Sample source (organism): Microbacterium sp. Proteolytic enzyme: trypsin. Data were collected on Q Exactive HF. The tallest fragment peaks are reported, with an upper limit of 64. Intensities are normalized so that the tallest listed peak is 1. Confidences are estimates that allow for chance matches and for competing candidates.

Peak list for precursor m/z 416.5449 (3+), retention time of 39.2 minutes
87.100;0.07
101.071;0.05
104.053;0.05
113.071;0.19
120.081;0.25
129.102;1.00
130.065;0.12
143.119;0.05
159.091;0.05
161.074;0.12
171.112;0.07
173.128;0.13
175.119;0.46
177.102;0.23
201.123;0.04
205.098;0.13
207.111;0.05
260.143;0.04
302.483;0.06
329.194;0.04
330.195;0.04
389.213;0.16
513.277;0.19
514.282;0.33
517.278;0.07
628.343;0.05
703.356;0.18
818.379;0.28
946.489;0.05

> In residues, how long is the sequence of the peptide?
10 residues in total.

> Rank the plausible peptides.
LGMKDWQVDR [0.99]

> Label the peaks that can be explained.
mz,ion
175.119,y1
818.379,y6
703.356,y5
389.213,y3
517.278,y4
171.112,b2
104.053,imm M
159.091,imm W
946.489,y7
143.119,a2
207.111,b4-NH3++
101.071,imm Q

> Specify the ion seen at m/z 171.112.
The ion b2 gives the peak at m/z 171.112; it corresponds to the first 2 residues (LG), charge 1+.

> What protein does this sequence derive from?
DNA-directed DNA polymerase (NS220_00975, A0A147F1H6, Microbacterium testaceum), residues 283 to 292 (not unique: other genes encoding it, 5).